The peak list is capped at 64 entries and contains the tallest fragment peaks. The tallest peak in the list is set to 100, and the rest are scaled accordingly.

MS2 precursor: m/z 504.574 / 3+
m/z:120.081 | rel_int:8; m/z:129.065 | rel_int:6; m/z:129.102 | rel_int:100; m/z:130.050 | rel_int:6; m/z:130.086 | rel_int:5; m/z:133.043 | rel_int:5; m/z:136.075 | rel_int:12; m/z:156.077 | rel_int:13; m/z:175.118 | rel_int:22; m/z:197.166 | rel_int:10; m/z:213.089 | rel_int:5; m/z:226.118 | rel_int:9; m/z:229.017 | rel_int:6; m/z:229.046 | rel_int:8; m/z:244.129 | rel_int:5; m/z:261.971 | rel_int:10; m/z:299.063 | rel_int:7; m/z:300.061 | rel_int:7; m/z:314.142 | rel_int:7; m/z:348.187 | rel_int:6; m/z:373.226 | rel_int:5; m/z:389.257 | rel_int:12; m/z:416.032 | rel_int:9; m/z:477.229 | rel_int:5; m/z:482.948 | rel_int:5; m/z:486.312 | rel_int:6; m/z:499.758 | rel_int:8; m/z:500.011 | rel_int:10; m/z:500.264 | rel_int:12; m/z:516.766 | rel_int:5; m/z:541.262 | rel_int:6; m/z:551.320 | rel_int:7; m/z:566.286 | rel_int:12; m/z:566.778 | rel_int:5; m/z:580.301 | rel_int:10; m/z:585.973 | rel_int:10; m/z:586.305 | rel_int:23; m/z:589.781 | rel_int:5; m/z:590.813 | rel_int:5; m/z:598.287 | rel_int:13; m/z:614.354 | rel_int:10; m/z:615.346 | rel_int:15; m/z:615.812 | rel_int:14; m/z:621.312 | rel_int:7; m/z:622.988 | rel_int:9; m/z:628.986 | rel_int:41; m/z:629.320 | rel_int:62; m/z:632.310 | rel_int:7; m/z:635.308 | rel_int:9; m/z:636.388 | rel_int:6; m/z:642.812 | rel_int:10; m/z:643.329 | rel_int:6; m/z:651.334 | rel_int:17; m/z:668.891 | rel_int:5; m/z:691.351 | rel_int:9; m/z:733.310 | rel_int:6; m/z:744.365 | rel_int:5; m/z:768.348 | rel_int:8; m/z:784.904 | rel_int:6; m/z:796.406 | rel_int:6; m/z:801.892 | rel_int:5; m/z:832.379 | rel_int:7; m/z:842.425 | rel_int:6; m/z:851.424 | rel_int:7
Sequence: KLMIEM(ox)DGTENKS
Probability correct: 0.90
Lower-ranked matches: -
Mods: oxidation on M6
Calculated mass: 1510.7007 Da
Protein: Alpha-enolase (ENO1, P06733)
Location: 92-104
Protein's organism: Homo sapiens
Stretches of unproven order: K1-M3, M6-D7, G8-T9, N11-S13
Assignments: 615.346 is b5, 635.308 is y6, 348.187 is y3, 486.312 is b4, 733.310 is y7-NH3, 373.226 is b3, 744.365 is b6-H2O, 477.229 is y4

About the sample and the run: The sample was prepared from Homo sapiens. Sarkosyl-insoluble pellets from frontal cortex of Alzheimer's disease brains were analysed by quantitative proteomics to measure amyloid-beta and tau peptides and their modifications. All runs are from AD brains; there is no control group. Experimental condition: material: frontal cortex; clinical group: Alzheimer's disease. Digestion was done with Lys-N. The peptide ions were fragmented by HCD; the mass spectrometer was Orbitrap Eclipse.